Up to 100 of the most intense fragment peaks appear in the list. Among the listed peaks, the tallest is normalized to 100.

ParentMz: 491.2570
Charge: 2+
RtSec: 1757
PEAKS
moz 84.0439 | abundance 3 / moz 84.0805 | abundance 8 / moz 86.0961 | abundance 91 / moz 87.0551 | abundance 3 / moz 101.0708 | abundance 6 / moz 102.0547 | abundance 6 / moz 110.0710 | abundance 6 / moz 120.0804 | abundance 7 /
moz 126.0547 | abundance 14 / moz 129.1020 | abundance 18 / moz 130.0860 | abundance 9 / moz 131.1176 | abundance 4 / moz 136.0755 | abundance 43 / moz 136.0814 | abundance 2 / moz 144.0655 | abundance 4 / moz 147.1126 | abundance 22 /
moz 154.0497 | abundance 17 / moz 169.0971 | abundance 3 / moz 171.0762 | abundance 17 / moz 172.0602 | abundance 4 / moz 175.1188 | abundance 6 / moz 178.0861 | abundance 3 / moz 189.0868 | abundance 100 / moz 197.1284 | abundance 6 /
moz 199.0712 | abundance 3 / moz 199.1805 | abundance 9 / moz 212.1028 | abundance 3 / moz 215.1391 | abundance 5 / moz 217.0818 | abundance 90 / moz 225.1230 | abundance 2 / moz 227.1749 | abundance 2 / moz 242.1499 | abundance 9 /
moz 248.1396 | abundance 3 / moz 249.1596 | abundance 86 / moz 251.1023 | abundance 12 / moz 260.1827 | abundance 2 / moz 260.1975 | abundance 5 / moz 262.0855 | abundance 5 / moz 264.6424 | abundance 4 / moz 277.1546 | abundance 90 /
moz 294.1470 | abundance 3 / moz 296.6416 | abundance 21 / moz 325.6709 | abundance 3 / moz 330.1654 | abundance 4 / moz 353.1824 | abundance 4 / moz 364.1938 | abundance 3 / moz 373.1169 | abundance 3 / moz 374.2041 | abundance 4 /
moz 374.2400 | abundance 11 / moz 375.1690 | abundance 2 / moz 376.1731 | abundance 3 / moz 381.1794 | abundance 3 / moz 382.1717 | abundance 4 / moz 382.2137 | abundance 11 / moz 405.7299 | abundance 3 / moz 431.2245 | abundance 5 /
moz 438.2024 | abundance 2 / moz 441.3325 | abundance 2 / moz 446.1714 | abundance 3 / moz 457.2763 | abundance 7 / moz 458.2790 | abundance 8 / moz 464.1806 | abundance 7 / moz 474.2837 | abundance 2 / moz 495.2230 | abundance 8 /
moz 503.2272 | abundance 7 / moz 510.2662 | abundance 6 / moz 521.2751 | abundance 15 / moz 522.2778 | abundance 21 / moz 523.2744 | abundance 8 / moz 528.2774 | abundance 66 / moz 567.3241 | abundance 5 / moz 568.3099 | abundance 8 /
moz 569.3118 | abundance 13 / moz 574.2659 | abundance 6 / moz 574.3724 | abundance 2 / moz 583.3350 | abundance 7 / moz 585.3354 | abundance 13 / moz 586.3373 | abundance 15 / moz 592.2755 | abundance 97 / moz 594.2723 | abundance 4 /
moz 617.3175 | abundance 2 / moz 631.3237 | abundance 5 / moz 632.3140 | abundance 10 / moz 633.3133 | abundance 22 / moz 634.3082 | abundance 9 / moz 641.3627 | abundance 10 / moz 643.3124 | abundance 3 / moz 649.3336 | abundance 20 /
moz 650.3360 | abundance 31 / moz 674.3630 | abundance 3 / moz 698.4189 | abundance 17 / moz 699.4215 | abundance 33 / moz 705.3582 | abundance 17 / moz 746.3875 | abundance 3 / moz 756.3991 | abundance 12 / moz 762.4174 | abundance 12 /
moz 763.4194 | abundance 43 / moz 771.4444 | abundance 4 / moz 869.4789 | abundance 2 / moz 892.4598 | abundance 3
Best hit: YLIPGGSM(+15.99)K
ID confidence: very strong
Modified residues: oxidation on M8
Elemental formula: C44H72N10O13S
Calculated mass: 980.5001 Da
Mass error: -0.7 ppm
Matched intensity: 44%
Backbone bonds with an ion: 7 of 8
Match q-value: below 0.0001
Protein's organism: Prevotella intermedia
Observed mass: 980.499 Da
Stretches of unproven order: Y1-L2
Ions assigned: 147.1126 y1, 294.1470 y2, 381.1794 y3, 438.2024 y4, 495.2230 y5, 592.2755 y6, 296.6416 y6^2, 705.3582 y7, 353.1824 y7^2, 277.1546 b2, 129.1020 y1-H2O, 130.0860 y1-NH3, 374.2041 y4-CH4SO, 431.2245 y5-CH4SO, 528.2774 y6-CH4SO, 574.2659 y6-H2O, 264.6424 y6-CH4SO^2, 641.3627 y7-CH4SO, 249.1596 a2, 212.1028 int PGG, 446.1714 int PGGSM(+15.99), 84.0805 K-NH3 immonium, 86.0961 L/I immonium, 136.0755 Y immonium
Likely co-fragmented peptide: SEIQM(+15.99)NIK, charge 2, m/z 489.75; its peaks: 217.0818 b2, 260.1975 y2, 330.1654 b3, 374.2400 y3, 521.2751 y4, 649.3336 y5, 762.4174 y6

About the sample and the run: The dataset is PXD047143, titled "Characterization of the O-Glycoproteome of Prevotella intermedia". Sample source (organism): Prevotella intermedia ATCC 25611 = DSM 20706. Digested with trypsin. Instrument | Orbitrap Fusion Lumos.